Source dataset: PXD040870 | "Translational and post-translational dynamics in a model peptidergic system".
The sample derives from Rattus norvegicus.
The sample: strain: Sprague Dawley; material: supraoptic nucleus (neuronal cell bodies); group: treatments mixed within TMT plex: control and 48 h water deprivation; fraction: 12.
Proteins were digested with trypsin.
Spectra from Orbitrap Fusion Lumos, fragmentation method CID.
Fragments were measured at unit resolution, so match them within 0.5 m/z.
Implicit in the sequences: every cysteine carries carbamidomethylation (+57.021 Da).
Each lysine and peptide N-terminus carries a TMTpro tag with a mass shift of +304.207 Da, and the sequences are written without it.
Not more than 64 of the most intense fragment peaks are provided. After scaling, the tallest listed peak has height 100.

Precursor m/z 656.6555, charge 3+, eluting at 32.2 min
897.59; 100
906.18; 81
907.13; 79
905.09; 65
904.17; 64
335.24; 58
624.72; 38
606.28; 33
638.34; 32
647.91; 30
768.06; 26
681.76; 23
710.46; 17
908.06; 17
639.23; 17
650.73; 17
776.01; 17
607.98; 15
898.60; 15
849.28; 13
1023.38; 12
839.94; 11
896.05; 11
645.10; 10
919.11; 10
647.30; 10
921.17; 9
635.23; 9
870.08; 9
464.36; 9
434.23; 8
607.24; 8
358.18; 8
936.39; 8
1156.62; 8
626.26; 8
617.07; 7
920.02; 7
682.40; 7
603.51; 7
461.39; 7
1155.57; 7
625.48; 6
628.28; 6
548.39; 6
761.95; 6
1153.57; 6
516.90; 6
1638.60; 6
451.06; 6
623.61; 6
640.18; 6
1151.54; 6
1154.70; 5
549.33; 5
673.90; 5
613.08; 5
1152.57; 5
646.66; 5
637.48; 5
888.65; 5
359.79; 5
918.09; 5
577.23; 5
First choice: EGGR[+14.0157]GGISSGGEGMQDR
ID confidence: fair, 80%
Measured neutral mass: 1966.945 Da
Fragment ions:
- 359.79: b4++
- 434.23: b1+
- 464.36: b7-H2O++
- 516.90: b8++
- 548.39: b3+
- 606.28: y5+
- 607.24: y5+ isotope
- 650.73: p-H2O+++
- 681.76: b12++
- 710.46: b13++
- 768.06: y16++
- 776.01: b14++
- 839.94: b15++
- 849.28: y8+
- 897.59: b16++
- 936.39: y9+
- 1023.38: y10+